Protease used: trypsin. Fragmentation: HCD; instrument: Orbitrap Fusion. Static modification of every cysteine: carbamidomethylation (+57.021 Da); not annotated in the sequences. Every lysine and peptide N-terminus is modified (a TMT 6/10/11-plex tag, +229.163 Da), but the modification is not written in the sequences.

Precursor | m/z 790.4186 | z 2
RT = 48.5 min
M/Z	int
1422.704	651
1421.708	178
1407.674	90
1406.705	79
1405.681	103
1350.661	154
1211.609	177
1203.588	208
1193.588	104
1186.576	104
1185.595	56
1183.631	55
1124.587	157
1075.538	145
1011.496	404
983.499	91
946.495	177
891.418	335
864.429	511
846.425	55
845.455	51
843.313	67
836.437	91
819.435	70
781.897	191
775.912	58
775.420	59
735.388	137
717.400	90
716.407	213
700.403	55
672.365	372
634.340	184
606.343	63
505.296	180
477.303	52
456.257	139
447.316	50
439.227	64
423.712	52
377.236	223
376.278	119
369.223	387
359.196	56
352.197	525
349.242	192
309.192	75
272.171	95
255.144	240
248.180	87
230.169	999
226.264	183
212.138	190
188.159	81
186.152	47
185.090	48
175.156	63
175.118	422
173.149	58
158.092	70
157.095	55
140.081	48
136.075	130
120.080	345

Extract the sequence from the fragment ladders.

Charge 2+ and m/z 790.4186 put the neutral mass of the precursor at 1578.823 Da.

y series read C-terminus first; origin at water plus a proton (19.018):
y1 175.118: +156.100 = R
y2 272.171: +97.053 = P
y3 369.223: +97.052 = P
y4 456.257: +87.034 = S
y6 716.407: +260.150 = a gap that could be F + L/I
y7 845.455: +129.048 = E
y8 946.495: +101.040 = T
y9 1075.538: +129.043 = E
y10 1203.588: +128.050 = Q
From the final y ion to the full peptide (MH+): 376.24 = F with the terminal +229.16

The b-ion series, read from the N-terminus, with a start of 1.007 (one proton):
b1 377.236: +376.229 = F with the terminal +229.16
b2 505.296: +128.060 = Q
b3 634.340: +129.044 = E
b4 735.388: +101.048 = T
b5 864.429: +129.041 = E
b6 1011.496: +147.067 = F
b7 1124.587: +113.091 = L/I
b8 1211.609: +87.022 = S
Whole peptide (MH+, less water) minus the last b ion: 350.21 = a gap that this step does not resolve

The peptide matched here is FQETEFLSPPR; its mass is calculated as 1578.824 Da. The ladders do not distinguish L from I.

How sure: 0.99
Explained peaks: 120.080 imm. F, 157.095 int(SP-CO), 158.092 y1-NH3, 175.118 y1, 185.090 int(SP), 230.169 whole tag, 255.144 y2-NH3, 272.171 y2, 349.242 a1, 352.197 y3-NH3, 369.223 y3, 377.236 b1, 439.227 y4-NH3, 456.257 y4, 477.303 a2, 505.296 b2, 606.343 a3, 634.340 b3, 716.407 y6, 735.388 b4, 781.897 p-NH3^2+, 836.437 a5, 845.455 y7, 846.425 b5-H2O, 864.429 b5, 946.495 y8, 983.499 a6, 1011.496 b6, 1075.538 y9, 1124.587 b7, 1185.595 y10-H2O, 1186.576 y10-NH3, 1193.588 b8-H2O, 1203.588 y10, 1211.609 b8